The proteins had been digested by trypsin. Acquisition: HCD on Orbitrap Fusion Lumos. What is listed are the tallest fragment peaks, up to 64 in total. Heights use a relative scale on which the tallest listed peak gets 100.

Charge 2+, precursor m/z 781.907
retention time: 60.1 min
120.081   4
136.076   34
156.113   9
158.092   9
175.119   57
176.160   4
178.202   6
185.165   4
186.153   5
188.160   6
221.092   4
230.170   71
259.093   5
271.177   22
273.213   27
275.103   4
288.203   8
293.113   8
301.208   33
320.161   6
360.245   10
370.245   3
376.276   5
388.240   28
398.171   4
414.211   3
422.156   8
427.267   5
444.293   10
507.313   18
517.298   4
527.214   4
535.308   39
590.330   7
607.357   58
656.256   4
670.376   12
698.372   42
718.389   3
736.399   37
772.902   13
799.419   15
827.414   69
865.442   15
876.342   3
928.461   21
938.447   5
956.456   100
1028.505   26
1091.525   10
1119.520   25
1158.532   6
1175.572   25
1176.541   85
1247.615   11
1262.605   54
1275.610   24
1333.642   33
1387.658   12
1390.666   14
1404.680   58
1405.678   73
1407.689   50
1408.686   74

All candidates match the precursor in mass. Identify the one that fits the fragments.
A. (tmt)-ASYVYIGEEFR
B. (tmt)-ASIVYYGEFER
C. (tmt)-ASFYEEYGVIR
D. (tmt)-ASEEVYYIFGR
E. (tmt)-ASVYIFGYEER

(tmt)-ASFYEEYGVIR, listed as C. Matched fragment ions of the b and y series: 5 for A, 5 for B, 18 for C, 5 for D and 5 for E.

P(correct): 0.99
What each peak is:
956.456	b6
1176.541	b8
230.170	cleaved tag
827.414	b5
607.357	y5
175.119	y1
1262.605	y10
698.372	b4
535.308	b3
736.399	y6
136.076	immonium Y
301.208	b1
388.240	b2
273.213	a1
1028.505	y8
1119.520	b7
1175.572	y9
1275.610	b9
271.177	y2-17
928.461	a6
507.313	a3
865.442	y7
799.419	a5
772.902	precursor-18^2+
670.376	a4
1247.615	a9
1091.525	a7
360.245	a2
444.293	y4
158.092	y1-17
293.113	YE internal
288.203	y2
422.156	YEE internal
590.330	y5-17
320.161	YGV internal
1158.532	b8-18
427.267	y4-17
938.447	b6-18
259.093	EE internal
221.092	YG internal
517.298	b3-18
527.214	SFYE internal
398.171	SFY internal
120.081	immonium F
275.103	YE-18 internal
718.389	y6-18
370.245	y3-17